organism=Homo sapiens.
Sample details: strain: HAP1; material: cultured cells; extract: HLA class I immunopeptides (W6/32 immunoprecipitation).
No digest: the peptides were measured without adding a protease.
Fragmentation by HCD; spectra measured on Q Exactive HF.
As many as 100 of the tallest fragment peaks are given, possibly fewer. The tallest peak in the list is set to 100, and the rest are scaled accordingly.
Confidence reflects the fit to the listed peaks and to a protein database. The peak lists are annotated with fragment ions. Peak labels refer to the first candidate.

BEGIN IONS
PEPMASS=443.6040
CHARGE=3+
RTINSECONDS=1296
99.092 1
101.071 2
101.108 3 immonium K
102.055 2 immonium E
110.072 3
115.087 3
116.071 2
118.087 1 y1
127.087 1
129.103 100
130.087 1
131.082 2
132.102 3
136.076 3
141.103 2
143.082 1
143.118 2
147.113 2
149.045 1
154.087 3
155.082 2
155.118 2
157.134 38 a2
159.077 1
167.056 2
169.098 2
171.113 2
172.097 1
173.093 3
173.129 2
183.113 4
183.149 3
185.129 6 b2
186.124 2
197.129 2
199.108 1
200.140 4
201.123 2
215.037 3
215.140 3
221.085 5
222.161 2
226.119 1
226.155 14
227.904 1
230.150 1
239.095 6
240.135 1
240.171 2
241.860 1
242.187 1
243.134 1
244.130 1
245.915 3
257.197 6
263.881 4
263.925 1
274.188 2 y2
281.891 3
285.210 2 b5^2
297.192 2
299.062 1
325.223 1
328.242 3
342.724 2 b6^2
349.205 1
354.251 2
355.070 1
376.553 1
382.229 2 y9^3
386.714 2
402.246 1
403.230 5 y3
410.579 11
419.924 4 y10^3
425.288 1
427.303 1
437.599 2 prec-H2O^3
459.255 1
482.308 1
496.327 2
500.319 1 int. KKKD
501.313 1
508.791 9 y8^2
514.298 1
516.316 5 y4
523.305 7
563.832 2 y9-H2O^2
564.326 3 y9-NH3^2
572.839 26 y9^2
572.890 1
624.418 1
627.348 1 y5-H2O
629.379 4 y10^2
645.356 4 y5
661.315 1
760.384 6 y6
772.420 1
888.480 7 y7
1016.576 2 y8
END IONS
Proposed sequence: AIKKKDELERV
ID confidence: 99%
Modified residues: none; Formula: C58H105N17O18; Monoisotopic mass: 1327.7823 Da; Precursor mass error: +5.9 ppm; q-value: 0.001; Source protein: Small ribosomal subunit protein uS7 (RPS5, P46782); Taxon: Homo sapiens; Neutral mass: 1327.790 Da